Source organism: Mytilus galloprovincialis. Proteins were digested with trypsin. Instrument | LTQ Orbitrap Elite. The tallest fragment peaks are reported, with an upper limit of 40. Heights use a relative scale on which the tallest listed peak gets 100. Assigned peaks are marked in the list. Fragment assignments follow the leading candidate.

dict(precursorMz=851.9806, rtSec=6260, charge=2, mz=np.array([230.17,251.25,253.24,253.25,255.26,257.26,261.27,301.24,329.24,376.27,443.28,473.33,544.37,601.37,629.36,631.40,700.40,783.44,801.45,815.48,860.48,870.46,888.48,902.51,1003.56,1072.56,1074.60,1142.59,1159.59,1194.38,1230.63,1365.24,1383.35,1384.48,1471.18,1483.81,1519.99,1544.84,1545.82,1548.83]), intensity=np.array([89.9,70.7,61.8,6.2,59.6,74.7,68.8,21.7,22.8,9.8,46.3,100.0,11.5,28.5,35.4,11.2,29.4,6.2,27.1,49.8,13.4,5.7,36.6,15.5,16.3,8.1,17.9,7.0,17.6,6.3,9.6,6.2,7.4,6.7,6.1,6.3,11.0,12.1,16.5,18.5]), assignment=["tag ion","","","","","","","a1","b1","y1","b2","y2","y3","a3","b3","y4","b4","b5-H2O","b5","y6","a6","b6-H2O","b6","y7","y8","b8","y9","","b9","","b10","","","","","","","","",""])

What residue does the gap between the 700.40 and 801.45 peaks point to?
The observed gap, 101.05, agrees with the residue mass of threonine (T), 101.05.

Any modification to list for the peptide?
Yes; a TMT 6/10/11-plex tag on the N-terminus and a TMT 6/10/11-plex tag on K12.

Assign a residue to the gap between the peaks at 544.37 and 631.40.
Gap of 87.03 observed, consistent with residue mass 87.03 for serine (S).

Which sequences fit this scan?
[+229.1629]-VNWATSPSSAPK[+229.1629]
ID confidence: 0.99

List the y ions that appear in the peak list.
y1, y2, y3, y4, y6, y7, y8 and y9.

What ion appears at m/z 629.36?
m/z 629.36 represents b3, namely the first 3 residues (VNW), charge 1+.

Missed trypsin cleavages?
No site was missed.

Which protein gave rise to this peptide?
Nucleolysin TIA-1/TIAR (MGAL_10B070940, A0A8B6E3L4), residues 91 to 102.